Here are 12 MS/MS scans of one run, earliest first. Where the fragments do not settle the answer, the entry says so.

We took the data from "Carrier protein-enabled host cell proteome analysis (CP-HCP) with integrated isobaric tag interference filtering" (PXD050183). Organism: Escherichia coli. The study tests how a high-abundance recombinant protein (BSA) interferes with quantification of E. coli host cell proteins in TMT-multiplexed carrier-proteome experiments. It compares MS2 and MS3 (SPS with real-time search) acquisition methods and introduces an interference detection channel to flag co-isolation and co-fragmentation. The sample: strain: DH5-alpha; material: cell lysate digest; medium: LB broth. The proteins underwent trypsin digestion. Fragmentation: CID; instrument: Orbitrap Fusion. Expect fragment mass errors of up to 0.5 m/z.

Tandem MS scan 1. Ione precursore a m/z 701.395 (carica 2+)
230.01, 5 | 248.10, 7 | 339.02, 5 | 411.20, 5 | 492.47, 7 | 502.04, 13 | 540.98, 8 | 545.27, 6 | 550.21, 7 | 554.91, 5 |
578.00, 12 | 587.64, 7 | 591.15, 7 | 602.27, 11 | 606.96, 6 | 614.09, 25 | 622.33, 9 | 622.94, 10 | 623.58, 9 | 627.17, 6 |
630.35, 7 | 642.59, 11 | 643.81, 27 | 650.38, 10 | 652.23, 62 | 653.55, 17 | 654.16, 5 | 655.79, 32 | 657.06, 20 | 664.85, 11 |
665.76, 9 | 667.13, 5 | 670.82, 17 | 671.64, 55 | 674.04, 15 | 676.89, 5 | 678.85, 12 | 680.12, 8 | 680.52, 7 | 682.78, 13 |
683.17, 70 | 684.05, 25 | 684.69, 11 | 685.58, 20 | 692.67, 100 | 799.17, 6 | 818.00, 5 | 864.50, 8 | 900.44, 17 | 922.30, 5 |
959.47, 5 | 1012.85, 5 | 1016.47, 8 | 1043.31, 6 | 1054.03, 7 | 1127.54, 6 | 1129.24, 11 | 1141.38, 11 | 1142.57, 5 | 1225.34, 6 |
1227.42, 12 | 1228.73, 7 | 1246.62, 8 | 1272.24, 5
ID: [TMT6plex]-RGVTQEQAQR - uncertain, 55%
Annotation:
mz,ion
502.04,y4
614.09,y5-NH3 or b9++
692.67,prec-H2O++
900.44,b6
959.47,y8
1016.47,y9
1227.42,b9

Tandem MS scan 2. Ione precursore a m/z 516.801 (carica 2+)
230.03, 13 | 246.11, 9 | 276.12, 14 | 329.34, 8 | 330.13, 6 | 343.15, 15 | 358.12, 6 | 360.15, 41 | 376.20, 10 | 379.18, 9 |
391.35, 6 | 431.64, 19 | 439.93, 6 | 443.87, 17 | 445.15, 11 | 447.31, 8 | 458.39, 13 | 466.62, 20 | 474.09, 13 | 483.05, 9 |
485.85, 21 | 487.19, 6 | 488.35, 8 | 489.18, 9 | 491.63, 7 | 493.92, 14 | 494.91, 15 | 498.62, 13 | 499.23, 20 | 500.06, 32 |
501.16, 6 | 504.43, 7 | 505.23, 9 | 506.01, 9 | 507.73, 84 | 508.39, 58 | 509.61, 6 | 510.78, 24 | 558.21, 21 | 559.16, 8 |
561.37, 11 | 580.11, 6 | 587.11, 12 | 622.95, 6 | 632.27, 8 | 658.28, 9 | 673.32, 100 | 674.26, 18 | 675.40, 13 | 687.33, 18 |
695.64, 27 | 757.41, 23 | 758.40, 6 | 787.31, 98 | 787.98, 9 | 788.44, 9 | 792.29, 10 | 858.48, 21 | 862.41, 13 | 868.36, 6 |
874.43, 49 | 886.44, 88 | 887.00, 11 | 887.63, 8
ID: [TMT6plex]-LSEDLAR - outside chance, 20%; else [TMT6plex]-IEGEISR - outside chance, 15%
Another sequence also explains some of the peaks.
Annotation, taking the likeliest candidate:
mz,ion
246.11,y2
343.15,b1
474.09,y4
507.73,prec-H2O++
787.31,b5
858.48,b6

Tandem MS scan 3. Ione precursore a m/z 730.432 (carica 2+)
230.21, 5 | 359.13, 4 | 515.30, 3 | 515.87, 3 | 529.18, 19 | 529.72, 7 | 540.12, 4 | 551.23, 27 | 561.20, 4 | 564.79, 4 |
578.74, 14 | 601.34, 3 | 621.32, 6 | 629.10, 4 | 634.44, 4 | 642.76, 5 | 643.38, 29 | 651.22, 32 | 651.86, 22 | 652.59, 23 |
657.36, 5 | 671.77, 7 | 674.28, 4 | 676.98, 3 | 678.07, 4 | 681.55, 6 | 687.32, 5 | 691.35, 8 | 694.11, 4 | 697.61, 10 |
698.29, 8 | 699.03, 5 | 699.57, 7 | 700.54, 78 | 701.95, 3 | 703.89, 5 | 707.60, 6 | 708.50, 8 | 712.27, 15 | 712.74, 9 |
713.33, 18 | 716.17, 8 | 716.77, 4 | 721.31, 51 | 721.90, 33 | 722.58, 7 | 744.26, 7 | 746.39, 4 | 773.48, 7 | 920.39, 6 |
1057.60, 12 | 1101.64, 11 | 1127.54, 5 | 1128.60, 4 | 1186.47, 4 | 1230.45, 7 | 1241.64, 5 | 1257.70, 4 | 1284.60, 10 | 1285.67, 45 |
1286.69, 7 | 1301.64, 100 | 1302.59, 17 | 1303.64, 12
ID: [TMT6plex]-EK[TMT6plex]GFHVER - probable, 90%
Modified residues: a TMT 6/10/11-plex tag on the N-terminus and a TMT 6/10/11-plex tag on K2
Bonds covered: 7 of 7
Protein's organism: Escherichia coli
Annotation:
mz,ion
359.13,b1
540.12,y4
551.23,y7++
578.74,b6++
643.38,b7++
687.32,y5
698.29,b2-H2O
699.57,b2-NH3
716.17,b2
721.31,prec-H2O++
744.26,y6
773.48,b3
920.39,b4
1057.60,b5
1101.64,y7
1257.70,a7
1285.67,b7
1286.69,b7 isotope

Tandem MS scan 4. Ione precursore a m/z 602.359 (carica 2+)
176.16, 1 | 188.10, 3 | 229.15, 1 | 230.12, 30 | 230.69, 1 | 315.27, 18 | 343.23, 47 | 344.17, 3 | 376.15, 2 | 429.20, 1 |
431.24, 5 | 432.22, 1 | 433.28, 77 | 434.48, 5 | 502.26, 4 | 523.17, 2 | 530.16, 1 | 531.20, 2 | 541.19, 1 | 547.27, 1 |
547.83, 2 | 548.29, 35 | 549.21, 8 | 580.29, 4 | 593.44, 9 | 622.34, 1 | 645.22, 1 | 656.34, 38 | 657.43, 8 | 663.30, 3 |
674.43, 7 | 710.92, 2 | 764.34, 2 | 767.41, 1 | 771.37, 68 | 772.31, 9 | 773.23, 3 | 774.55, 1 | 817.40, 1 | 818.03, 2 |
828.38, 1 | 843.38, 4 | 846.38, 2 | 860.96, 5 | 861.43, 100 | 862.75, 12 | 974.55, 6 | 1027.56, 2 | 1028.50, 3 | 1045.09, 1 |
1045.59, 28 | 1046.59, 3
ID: [TMT6plex]-IPTDDGK[TMT6plex] - favoured, 70%
Annotation:
mz,ion
315.27,a1
343.23,b1
376.15,y1
431.24,y6++
433.28,y2
434.48,y2 isotope
548.29,y3
549.21,y3 isotope
593.44,prec-H2O++
656.34,b4
657.43,b4 isotope
663.30,y4
771.37,b5
772.31,b5 isotope
828.38,b6
843.38,y6-H2O
861.43,y6

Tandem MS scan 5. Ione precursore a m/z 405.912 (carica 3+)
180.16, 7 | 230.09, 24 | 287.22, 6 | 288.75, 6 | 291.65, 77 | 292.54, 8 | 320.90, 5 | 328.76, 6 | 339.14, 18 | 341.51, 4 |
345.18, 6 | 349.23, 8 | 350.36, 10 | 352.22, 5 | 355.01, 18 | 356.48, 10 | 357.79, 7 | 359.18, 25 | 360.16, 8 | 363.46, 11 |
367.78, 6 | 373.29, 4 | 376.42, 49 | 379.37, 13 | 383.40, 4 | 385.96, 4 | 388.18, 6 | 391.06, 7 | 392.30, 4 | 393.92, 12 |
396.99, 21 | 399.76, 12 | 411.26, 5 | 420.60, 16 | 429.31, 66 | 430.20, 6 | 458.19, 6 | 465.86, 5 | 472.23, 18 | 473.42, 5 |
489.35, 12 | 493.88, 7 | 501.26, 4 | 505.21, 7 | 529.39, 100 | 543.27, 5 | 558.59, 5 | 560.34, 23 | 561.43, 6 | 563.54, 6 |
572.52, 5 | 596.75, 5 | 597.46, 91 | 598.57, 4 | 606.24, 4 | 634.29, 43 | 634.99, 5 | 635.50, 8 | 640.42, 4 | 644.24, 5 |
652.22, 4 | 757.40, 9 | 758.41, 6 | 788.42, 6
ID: no confident match

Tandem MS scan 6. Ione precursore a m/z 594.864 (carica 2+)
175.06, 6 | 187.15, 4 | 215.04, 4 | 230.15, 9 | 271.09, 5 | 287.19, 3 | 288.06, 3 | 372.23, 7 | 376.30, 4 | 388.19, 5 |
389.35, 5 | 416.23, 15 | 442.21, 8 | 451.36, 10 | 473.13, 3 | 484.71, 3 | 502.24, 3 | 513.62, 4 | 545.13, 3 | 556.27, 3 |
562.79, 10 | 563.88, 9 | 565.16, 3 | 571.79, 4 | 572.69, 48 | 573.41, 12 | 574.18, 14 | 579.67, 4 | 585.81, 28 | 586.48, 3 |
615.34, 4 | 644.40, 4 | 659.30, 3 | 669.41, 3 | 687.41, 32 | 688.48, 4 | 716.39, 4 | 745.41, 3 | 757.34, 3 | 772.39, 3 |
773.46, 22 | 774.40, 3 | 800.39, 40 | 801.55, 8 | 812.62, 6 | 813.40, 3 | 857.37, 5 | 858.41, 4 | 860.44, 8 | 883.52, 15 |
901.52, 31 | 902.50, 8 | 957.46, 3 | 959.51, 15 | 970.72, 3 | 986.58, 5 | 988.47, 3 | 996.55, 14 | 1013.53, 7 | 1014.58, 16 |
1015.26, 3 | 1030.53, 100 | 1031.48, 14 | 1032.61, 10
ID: [TMT6plex]-GTAIDLTLR - probable, 95%
Modified residues: a TMT 6/10/11-plex tag on the N-terminus
Bonds covered: 6 of 8
Protein's organism: Escherichia coli
Annotation:
mz,ion
175.06,y1
271.09,y2-NH3
287.19,b1
372.23,y3-NH3
388.19,b2
389.35,y3
442.21,b3-NH3
502.24,y4
585.81,prec-H2O++
669.41,b5-H2O
687.41,b5
688.48,b5 isotope
800.39,b6
883.52,b7-H2O
901.52,b7
902.50,y8
986.58,a8
996.55,b8-H2O
1014.58,b8

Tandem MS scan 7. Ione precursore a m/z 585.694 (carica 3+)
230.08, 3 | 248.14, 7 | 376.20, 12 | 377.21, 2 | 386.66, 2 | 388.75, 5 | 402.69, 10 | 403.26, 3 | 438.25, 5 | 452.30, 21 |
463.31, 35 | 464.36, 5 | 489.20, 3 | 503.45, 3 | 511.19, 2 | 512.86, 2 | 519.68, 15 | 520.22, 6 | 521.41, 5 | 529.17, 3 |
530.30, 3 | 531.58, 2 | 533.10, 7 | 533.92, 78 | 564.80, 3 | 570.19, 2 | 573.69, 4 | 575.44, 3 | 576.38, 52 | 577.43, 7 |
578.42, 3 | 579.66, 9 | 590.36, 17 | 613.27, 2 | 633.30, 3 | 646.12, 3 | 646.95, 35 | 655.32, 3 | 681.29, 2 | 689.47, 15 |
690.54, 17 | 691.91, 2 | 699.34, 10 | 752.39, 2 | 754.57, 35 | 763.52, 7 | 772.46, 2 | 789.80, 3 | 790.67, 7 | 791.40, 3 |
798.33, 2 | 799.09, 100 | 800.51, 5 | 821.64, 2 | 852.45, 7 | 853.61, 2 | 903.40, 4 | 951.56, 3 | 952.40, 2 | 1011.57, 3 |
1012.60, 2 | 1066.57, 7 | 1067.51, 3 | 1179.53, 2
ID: [TMT6plex]-M[Oxidation]RAMK[TMT6plex]SLSK[TMT6plex] - uncertain, 60%; else [TMT6plex]-MRAM[Oxidation]K[TMT6plex]SLSK[TMT6plex] - outside chance, 10%
The peaks do not settle the modification site.
Annotation, taking the likeliest candidate:
mz,ion
376.20,y1
402.69,y7-NH3+++ or y7-H2O+++
463.31,y2
464.36,y2 isotope
576.38,y3 or y6++
579.66,prec-H2O+++
590.36,b6++
646.95,b7++
690.54,b8++
1179.53,b6

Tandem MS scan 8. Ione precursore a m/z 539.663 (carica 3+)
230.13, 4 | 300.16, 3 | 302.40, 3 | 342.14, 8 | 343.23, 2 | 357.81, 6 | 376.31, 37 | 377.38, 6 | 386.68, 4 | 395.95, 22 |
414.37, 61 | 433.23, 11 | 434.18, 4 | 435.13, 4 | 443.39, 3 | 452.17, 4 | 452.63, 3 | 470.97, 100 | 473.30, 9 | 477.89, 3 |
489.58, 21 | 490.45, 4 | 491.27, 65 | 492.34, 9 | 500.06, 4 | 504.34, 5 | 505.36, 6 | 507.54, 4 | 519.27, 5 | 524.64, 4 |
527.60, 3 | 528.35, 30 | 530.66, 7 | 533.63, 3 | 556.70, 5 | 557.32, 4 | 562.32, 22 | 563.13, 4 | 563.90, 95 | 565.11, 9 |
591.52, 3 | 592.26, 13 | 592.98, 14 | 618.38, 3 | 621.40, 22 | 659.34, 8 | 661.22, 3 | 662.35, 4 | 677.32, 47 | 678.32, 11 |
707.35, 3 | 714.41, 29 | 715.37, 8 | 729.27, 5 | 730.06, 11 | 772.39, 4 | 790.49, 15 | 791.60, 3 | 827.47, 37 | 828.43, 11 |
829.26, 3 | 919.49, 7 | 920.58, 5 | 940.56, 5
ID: [TMT6plex]-SLRQLVEADK[TMT6plex] - favoured, 65%
Annotation:
mz,ion
376.31,y1
377.38,y1 isotope
395.95,y5++
414.37,b5++
473.30,y2-H2O
491.27,y2
492.34,y2 isotope
528.35,b7++
562.32,y3
563.13,y3 isotope
563.90,b8++
621.40,b9++
714.41,b4
715.37,b4 isotope
772.39,y5-H2O
790.49,y5
791.60,y5 isotope
827.47,b5
828.43,b5 isotope

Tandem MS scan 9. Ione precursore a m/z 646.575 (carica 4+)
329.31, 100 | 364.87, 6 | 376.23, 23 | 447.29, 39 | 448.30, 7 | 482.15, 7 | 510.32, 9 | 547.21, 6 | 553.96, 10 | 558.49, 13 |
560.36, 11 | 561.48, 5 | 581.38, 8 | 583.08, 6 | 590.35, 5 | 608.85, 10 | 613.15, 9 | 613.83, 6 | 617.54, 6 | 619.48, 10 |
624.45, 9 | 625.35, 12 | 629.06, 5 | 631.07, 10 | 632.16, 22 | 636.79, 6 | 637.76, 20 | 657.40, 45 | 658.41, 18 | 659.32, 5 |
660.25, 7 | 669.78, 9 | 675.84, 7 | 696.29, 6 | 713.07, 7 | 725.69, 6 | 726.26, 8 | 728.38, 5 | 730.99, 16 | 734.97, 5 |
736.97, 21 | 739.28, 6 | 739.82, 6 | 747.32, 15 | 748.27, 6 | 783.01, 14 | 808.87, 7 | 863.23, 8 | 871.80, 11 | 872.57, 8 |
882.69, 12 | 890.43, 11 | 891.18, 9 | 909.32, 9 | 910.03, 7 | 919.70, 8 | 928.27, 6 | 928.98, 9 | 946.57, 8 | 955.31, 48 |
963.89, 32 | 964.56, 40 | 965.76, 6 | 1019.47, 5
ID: no peptide assigned

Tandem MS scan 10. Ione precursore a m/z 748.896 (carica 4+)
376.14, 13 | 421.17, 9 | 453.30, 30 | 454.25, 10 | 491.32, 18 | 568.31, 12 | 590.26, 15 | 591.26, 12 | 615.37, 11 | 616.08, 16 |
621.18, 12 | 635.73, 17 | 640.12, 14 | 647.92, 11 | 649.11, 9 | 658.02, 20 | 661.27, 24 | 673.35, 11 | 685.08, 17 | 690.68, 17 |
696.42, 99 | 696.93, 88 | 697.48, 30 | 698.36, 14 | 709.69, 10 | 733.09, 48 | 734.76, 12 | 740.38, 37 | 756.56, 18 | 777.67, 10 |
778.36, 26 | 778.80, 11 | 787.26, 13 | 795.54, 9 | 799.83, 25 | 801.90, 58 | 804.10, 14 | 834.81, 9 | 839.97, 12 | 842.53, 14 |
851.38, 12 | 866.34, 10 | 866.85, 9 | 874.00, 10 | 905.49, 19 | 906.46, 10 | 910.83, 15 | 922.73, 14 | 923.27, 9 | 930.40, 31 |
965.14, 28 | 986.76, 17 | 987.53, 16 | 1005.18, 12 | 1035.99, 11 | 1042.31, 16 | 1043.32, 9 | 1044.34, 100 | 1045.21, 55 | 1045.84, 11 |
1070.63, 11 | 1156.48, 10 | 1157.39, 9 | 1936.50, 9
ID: unknown

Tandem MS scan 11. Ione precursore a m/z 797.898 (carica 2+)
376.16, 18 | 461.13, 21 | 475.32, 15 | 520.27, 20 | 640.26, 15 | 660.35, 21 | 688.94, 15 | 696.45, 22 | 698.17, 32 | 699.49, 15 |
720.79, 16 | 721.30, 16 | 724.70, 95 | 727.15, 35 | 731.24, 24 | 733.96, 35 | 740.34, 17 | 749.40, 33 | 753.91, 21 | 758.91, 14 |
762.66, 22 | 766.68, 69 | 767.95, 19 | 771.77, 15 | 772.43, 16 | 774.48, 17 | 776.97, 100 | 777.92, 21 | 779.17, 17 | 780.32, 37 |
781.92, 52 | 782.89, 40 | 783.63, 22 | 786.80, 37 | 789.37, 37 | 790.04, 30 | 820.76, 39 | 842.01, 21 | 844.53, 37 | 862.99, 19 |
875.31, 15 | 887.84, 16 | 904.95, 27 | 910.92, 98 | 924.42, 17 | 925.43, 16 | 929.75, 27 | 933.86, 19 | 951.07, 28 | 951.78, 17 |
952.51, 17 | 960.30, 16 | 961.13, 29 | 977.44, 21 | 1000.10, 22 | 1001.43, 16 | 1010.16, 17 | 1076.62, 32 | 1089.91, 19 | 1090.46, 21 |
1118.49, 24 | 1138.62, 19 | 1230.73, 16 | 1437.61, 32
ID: unassigned

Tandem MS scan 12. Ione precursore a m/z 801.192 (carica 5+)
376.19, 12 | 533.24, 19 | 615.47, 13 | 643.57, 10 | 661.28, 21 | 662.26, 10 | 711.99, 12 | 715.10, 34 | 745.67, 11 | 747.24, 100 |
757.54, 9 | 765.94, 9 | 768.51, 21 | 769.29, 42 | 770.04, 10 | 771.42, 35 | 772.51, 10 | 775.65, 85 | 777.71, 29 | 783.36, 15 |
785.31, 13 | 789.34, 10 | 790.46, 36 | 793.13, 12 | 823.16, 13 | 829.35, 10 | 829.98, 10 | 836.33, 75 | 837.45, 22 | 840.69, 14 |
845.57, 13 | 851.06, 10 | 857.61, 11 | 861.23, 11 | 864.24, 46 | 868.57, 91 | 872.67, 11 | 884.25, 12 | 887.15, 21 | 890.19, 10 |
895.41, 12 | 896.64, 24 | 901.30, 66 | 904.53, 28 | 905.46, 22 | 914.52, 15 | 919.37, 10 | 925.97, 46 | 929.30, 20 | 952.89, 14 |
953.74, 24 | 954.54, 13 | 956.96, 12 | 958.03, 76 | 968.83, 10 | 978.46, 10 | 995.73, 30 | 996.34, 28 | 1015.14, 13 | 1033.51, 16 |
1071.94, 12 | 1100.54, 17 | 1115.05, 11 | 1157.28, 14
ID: unknown